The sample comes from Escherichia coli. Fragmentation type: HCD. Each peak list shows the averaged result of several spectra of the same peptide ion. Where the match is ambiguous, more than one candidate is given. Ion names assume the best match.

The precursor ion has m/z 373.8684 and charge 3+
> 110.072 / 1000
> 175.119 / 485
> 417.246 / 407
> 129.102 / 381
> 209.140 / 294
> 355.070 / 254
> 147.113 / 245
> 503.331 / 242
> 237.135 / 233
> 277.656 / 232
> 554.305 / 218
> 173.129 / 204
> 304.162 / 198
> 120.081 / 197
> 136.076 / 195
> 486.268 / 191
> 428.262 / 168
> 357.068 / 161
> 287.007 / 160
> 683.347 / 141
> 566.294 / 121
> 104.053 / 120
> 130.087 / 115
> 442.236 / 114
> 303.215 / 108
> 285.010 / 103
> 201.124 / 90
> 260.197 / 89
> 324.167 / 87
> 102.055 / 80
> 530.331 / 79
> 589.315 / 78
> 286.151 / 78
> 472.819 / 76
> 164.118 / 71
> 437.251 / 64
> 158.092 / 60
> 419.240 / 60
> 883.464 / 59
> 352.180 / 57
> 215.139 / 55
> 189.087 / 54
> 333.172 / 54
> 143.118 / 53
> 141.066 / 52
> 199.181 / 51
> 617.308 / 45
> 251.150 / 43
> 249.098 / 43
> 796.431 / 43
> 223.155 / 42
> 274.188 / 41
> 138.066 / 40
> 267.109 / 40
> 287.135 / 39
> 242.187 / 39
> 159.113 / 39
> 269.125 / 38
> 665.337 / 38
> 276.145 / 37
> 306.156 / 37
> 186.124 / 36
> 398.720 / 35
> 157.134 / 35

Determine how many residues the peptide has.
It contains 9 residues.

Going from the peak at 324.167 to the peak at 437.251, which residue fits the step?
The spacing of 113.084 matches leucine or isoleucine (L/I), whose residue mass is 113.084.

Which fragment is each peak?
102.055 immonium E, 110.072 immonium H, 158.092 y1-17, 173.129 SL-28 internal, 175.119 y1, 201.124 SL internal, 209.140 a2, 223.155 HI-28 internal, 237.135 b2, 249.098 EH-18 internal, 251.150 HI internal, 267.109 EH internal, 277.656 y4(2+), 286.151 y2-18, 287.135 y2-17, 304.162 y2, 306.156 b3-18, 324.167 b3, 333.172 y5-18(2+), 352.180 b6(2+), 398.720 y6(2+), 417.246 y3, 419.240 b4-18, 437.251 b4, 442.236 y7(2+), 554.305 y4, 566.294 b5, 665.337 y5-18, 683.347 y5, 796.431 y6, 883.464 y7

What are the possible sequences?
1. HVSLEHIER - 99%

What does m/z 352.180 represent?
The ion b6(2+) gives the peak at m/z 352.180; it corresponds to the first 6 residues (HVSLEH), charge 2+.

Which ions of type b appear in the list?
b2, b3, b4, b5 and b6.

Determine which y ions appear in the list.
y1, y2, y3, y4, y5, y6 and y7.